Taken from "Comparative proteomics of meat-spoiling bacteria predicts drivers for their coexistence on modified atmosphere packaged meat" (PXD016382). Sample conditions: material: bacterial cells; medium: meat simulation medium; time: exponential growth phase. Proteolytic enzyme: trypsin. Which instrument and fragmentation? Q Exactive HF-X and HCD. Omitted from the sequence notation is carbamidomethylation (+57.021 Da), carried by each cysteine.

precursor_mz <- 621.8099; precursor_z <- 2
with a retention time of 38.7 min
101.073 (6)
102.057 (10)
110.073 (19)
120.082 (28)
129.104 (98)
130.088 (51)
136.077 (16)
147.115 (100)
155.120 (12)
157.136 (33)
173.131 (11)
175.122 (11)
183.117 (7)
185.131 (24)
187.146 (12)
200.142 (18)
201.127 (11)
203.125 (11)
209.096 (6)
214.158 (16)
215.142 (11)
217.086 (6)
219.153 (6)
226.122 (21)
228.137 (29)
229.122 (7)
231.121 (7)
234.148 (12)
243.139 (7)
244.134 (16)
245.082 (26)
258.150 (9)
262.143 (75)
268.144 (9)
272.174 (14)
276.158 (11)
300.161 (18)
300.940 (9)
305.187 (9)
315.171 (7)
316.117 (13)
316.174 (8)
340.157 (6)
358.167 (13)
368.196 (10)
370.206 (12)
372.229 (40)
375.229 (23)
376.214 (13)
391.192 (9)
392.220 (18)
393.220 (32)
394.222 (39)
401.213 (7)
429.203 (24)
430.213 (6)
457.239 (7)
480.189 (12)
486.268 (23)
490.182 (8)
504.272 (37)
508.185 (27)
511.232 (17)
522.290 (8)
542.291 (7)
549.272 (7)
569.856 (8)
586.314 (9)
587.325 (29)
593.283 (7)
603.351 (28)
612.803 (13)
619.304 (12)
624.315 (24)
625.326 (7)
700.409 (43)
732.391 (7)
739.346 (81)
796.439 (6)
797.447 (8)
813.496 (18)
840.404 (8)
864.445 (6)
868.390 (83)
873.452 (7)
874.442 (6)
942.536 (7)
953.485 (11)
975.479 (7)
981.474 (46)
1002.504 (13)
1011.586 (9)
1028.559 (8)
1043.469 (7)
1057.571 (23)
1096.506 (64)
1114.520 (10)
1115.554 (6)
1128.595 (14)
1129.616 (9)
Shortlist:
1. [-17.0265]-QRNEIDELDK: very strong
Formula: C51H83N15O21 | Mass error: +13.2 ppm | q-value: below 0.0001 | Measured neutral mass: 1241.605 Da | Order not fixed by the main ion series: Q1-R2, N3-E4
Fragment matches: y1 (147.115) | y2 (262.143) | y3 (375.229) | y4 (504.272) | y5 (619.304) | y6 (732.391) | y8 (975.479) | b2 (268.144) | b4 (511.232) | b5 (624.315) | b6 (739.346) | b7 (868.390) | b8 (981.474) | b9 (1096.506) | y1-H2O (129.104) | y1-NH3 (130.088) | y2-H2O (244.134) | a8 (953.485) | precursor-H2O++ (612.803) | internal-EID-H2O (340.157) | internal-EID (358.167) | Imm-Q (101.073) | Imm-E (102.057)